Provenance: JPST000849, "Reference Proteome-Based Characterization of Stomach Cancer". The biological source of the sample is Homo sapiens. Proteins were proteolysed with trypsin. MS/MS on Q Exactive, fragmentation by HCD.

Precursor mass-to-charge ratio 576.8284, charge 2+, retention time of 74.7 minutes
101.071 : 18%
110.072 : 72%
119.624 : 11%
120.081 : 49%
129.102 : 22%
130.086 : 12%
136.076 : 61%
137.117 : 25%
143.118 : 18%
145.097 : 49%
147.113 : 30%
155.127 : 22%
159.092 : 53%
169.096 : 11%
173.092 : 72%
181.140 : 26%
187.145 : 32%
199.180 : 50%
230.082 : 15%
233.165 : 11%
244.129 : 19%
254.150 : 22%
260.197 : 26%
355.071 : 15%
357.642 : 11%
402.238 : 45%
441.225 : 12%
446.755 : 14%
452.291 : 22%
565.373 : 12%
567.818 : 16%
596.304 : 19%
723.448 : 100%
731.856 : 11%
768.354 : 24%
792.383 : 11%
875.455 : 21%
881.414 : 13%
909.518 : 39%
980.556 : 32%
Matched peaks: 181.140 -> y1 | 452.291 -> y4 | 565.373 -> y5 | 723.448 -> y7 | 909.518 -> y8 | 980.556 -> y9 | 173.092 -> b2 | 244.129 -> b3 | 446.755 -> y8-NH3++ | 145.097 -> a2 | 567.818 -> prec-H2O++ | 159.092 -> W immonium
Peptide call: TAAWGTLGTLR[+6.0201]
Estimated confidence: very strong, 99%
Calculated mass: 1151.6394 Da
Mass error: +2.4 ppm
Intensity explained: 40%
Cleavages seen: 6 of 10
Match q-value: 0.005
Residues whose order the peaks leave open: T1-A2, G5-T6, G8-L10